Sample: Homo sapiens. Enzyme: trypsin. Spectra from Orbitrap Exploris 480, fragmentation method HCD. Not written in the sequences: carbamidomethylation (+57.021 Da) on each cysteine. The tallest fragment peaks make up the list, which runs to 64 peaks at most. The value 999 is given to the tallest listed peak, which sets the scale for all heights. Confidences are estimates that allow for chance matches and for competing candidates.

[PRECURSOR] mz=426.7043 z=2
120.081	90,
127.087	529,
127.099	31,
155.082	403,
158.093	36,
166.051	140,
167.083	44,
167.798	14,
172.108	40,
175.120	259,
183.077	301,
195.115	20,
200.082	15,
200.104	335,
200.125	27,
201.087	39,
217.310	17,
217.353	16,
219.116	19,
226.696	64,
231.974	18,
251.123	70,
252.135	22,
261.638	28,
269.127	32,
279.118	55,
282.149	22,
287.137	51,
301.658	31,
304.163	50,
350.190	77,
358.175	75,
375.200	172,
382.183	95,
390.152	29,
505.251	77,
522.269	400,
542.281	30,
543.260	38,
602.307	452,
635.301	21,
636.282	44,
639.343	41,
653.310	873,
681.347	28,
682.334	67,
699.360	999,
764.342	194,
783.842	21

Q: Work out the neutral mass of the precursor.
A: 851.394 Da, calculated as (m/z − 1.00728) × 2.

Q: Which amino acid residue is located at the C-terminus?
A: R, that is, arginine.

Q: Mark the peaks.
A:
- 175.12: y(1)
- 304.16: y(2)
- 375.20: y(3)
- 522.27: y(4)
- 261.64: y(4)(2+)
- 653.31: y(5)
- 200.10: b(2)
- 158.09: y(1)-NH3
- 287.14: y(2)-NH3
- 358.18: y(3)-NH3
- 635.30: y(5)-H2O
- 636.28: y(5)-NH3
- 764.34: y(6)-NH3
- 382.18: y(6)-H2O(2+)
- 183.08: b(2)-NH3
- 172.11: a(2)
- 201.09: internal AE
- 219.12: internal FA
- 251.12: internal MF-CO
- 279.12: internal MF
- 120.08: imm F

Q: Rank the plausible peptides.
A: AQMFAER (prob. 99%)
Another precursor seems to contribute: GPPPSWGR, 2+, precursor 427.22. Ions: b(2) 155.08, b(3) 252.14, y(4) 505.25, y(5) 602.31, y(6) 699.36